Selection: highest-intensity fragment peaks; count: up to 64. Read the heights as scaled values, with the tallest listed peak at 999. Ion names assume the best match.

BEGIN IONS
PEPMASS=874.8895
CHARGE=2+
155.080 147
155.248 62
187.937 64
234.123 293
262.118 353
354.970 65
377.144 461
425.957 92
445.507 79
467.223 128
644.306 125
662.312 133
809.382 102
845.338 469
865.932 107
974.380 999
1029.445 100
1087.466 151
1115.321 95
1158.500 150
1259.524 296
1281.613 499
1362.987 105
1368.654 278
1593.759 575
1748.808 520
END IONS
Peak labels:
974.380	y6
1087.466	y7 +I
1158.500	y8 +A
262.118	b2 +NF
377.144	b3 +D
662.312	b6 +LTA
644.306	b6-H2O
234.123	a2
ID: NFDLTAIPC(+305.07)ANHK
Conf.: 35%
Other contenders: none in contention
Precursor neutral mass: 1747.764 Da

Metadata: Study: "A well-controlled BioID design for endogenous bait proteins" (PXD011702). Biological source: Homo sapiens. Sample conditions: strain: HCT116; material: cells; treatment: doxorubicin and biotin; dose: doxorubicin 1 µM; biotin 50 µM; time: 24 h; medium: McCoy's 5A with dialyzed FBS; extract: streptavidin enrichment of biotinylated proteins. The protease used was trypsin. Analysis was carried out on Q Exactive. Charge deconvolution was applied to those fragments whose charge was readable.